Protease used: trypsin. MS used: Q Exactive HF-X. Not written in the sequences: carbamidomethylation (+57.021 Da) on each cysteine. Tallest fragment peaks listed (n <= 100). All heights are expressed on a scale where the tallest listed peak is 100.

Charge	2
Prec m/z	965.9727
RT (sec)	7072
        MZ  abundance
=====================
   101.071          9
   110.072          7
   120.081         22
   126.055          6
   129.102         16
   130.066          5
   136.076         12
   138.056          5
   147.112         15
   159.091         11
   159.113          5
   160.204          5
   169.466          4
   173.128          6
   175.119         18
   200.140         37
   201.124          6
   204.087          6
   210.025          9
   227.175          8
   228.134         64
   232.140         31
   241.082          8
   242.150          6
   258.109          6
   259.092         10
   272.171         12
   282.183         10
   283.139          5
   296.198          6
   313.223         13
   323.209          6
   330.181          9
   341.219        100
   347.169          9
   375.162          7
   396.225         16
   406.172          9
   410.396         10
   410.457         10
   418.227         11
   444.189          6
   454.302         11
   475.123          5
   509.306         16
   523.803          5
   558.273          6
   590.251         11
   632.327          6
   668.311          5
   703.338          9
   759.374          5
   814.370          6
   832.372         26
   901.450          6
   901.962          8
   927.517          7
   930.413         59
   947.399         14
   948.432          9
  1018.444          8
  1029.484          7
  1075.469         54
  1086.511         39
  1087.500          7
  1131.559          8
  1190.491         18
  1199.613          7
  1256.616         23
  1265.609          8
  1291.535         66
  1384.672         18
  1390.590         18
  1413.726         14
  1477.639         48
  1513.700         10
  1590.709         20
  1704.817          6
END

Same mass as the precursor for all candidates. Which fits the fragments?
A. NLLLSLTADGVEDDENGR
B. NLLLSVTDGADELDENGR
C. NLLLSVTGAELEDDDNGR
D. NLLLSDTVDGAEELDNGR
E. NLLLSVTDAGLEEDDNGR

Best fit: B
Matched b and y ion counts: 9 for A, 16 for B, 10 for C, 11 for D and 13 for E.

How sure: near certain, 99%
Annotated peaks: 175.119: y1; 232.140: y2; 590.251: y5; 703.338: y6; 832.372: y7; 947.399: y8; 1018.444: y9; 1075.469: y10; 1190.491: y11; 1291.535: y12; 1390.590: y13; 1477.639: y14; 1590.709: y15; 228.134: b2; 341.219: b3; 454.302: b4; 814.370: y7-H2O; 323.209: b3-H2O; 200.140: a2; 313.223: a3; 173.128: int(LS-CO); 201.124: int(LS); 227.175: int(LL)